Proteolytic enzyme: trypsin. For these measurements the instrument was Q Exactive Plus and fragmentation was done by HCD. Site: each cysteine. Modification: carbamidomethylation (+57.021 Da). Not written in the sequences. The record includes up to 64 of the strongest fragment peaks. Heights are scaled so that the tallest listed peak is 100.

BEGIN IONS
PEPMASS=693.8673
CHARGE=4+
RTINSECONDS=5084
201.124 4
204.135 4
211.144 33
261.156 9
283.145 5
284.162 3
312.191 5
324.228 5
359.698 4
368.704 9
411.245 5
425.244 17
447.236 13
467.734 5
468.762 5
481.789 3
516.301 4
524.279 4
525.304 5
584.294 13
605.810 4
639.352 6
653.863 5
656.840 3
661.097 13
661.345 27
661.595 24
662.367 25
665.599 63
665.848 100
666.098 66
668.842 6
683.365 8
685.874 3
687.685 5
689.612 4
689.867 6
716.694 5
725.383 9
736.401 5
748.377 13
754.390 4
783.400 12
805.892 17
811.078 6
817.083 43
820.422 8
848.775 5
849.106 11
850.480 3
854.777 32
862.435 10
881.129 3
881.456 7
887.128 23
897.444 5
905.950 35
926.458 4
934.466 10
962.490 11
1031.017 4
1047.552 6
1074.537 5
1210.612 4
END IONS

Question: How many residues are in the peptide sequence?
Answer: 25 residues.

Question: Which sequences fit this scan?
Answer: LPLTSISHLSIDGDLYLNHVHWGGK
Match probability: 99%

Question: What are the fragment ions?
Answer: y2 (204.135) | y3 (261.156) | y4 (447.236) | y5 (584.294) | y6 (683.365) | y7 (820.422) | y8 (934.466) | y8^2 (467.734) | y9 (1047.552) | y9^2 (524.279) | y10 (1210.612) | y10^2 (605.810) | y13^2 (748.377) | y14^2 (805.892) | y15^2 (862.435) | y16^2 (905.950) | y17^2 (962.490) | y18^2 (1031.017) | y18^3 (687.685) | y19^2 (1074.537) | y19^3 (716.694) | y20^3 (754.390) | y21^3 (783.400) | y22^3 (817.083) | y23^3 (854.777) | y24^3 (887.128) | y24^4 (665.599) | b2 (211.144) | b3 (324.228) | b8^2 (425.244) | b9^2 (481.789) | b10^2 (525.304) | b14^2 (725.383) | y16-NH3^2 (897.444) | b10-H2O^2 (516.301) | parent-NH3^4 (689.612) | internal-SI (201.124) | internal-PLT (312.191) | y24^4 isotope (665.848) | y24^4 2nd isotope (666.098) | parent-NH3^4 isotope (689.867)